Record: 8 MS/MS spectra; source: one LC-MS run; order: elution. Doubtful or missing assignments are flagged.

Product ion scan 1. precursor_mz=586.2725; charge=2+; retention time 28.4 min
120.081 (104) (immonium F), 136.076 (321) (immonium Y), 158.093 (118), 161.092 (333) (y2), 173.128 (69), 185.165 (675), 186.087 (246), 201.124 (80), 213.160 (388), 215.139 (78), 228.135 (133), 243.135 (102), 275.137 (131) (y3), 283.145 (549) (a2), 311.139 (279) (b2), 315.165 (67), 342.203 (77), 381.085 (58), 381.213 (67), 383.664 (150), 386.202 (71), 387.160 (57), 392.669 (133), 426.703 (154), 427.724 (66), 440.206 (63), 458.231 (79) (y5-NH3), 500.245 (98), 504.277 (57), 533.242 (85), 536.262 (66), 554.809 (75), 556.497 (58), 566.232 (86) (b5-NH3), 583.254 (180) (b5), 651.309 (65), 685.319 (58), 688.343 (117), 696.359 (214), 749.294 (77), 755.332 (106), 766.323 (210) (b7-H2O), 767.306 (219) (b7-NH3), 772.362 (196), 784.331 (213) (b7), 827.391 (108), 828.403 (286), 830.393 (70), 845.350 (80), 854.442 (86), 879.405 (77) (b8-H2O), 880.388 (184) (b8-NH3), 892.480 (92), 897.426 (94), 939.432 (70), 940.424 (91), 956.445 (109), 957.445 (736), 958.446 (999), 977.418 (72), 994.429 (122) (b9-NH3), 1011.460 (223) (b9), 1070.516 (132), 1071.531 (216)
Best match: YFSNANSLNAA
Chance of being right: 99%
Elemental formula: C51H74N14O18 | Source protein: Heme-binding protein A (hbpA, A0A0D8FTQ9) | Measured neutral mass: 1170.530 Da

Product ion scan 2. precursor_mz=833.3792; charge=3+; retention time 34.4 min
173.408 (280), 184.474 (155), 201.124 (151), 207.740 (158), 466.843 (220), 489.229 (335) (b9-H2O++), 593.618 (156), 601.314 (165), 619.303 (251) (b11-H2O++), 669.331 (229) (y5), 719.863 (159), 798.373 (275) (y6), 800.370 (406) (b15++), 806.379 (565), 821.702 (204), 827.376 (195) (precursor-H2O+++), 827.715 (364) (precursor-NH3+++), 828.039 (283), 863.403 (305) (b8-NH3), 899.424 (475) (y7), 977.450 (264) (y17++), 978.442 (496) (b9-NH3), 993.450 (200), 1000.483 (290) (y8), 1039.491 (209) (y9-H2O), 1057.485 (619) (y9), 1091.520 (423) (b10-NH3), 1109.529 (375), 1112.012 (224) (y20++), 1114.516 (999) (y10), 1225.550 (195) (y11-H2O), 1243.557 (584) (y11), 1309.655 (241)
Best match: QFGPDHVVDLM[+15.9949]EGGTTQ[+0.9840]LDYMK
Chance of being right: 85%
Elemental formula: C108H164N26O38S2 | Source protein: Leucine-binding protein domain-containing protein (FEAC_21700, A0A0D8FSZ8) | Measured neutral mass: 2497.116 Da

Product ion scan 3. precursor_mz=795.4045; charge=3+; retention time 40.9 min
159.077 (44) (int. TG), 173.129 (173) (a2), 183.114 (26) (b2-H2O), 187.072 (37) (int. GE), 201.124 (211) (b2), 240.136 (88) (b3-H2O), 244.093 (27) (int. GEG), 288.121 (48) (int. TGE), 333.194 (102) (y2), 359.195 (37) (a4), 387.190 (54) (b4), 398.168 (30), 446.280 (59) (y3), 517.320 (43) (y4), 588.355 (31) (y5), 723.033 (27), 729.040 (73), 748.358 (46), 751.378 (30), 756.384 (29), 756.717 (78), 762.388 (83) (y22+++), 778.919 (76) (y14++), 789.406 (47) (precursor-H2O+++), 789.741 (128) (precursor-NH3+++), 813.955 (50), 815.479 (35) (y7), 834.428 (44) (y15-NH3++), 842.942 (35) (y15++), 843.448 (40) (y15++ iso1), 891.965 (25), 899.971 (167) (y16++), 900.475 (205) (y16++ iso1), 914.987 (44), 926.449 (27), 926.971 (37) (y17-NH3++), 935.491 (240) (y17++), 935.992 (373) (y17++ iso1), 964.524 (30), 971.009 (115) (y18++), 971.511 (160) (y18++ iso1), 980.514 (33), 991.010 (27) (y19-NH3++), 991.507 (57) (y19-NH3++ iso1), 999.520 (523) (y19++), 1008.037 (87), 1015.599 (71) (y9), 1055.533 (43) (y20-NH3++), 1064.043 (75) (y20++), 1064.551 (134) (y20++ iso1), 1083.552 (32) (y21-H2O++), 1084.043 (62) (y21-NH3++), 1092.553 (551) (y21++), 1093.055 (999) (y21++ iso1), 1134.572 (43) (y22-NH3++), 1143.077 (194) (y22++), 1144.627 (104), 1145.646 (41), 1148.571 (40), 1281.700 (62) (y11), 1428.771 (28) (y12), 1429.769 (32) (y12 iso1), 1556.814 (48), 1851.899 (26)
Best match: VTGEGAANQGAFHESLNLAALWK
Chance of being right: 99%
Elemental formula: C106H162N30O33 | Source protein: Acetoin:2,6-dichlorophenolindophenol oxidoreductase subunit alpha (acoA1, A0A0D8FWC0) | Measured neutral mass: 2383.192 Da

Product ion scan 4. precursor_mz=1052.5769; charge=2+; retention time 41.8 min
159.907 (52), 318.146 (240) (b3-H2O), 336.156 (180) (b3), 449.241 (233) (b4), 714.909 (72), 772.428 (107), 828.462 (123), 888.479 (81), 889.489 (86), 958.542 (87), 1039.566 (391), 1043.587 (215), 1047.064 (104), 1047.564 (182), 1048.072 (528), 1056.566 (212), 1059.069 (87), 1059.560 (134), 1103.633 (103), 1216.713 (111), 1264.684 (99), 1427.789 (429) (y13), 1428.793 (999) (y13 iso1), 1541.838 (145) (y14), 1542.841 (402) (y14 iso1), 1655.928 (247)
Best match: STFILNPDLTIAHALYSVK with an M+1 precursor
Chance of being right: 80%
Other candidates: STFILN[+0.9840]PDLTIAHALYSVK [10%]
Source protein: thioredoxin-dependent peroxiredoxin (bcp2, A0A0D8FSH8) | Measured neutral mass: 2103.139 Da (M+1 peak)

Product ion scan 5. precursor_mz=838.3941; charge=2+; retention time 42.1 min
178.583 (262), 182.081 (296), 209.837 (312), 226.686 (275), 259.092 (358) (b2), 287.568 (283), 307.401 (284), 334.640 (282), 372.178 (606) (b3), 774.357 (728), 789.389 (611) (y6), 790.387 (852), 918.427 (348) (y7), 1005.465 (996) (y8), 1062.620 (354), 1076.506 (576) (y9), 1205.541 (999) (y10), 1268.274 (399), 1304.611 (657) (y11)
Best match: EELVEASQ[+0.9840]PYEQPR
Chance of being right: 85%
Other candidates: EELVEASQPYEQ[+0.9840]PR [10%]
Elemental formula: C72H110N18O28 | Source protein: DNA topoisomerase (ATP-hydrolyzing) (gyrA, A0A0D8FTI6) | Measured neutral mass: 1674.774 Da

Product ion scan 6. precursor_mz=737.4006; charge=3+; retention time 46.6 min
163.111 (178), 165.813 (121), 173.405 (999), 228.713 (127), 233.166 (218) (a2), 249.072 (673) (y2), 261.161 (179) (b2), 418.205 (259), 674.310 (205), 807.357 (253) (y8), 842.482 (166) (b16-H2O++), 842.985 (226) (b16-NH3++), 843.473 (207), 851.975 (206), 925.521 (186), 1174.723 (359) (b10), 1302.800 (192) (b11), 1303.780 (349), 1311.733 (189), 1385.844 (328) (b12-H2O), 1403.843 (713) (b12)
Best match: FLLLLNHPILQTPGSGFIDD
Chance of being right: 90%
Elemental formula: C104H160N24O29 | Source protein: Ubiquinone/menaquinone biosynthesis C-methyltransferase UbiE (ubiE2, A0A0D8FUA6) | Measured neutral mass: 2209.180 Da

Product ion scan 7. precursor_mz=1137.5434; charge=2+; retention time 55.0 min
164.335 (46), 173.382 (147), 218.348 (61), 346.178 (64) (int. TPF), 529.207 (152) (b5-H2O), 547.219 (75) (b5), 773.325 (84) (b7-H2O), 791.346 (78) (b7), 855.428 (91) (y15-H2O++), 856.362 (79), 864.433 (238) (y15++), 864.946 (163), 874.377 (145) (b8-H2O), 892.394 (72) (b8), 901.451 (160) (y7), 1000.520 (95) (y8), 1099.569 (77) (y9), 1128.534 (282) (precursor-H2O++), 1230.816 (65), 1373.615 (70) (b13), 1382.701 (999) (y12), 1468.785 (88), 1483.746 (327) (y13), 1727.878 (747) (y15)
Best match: WSN[+0.9840]GTPFTPADVVFTFDMLK
Chance of being right: 85%
Elemental formula: C107H152N22O31S | Source protein: Oligopeptide-binding protein AppA (appA2, A0A0D8FSY8) | Measured neutral mass: 2273.072 Da

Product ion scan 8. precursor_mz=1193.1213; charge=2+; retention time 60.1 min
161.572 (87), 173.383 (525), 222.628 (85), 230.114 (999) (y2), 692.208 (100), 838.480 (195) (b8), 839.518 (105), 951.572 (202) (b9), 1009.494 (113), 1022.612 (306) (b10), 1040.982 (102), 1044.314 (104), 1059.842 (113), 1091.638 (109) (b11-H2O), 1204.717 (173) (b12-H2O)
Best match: LAPIALQMLASIDEETVNFVPN
Chance of being right: 60%
Measured neutral mass: 2384.228 Da

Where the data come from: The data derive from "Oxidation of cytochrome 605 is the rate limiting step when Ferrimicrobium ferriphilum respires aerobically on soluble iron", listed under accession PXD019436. Taxonomy: Ferrimicrobium acidiphilum DSM 19497. Recorded for this sample: strain: DSM 19497; material: cells. The digestion used trypsin. Acquisition: HCD on Orbitrap Fusion.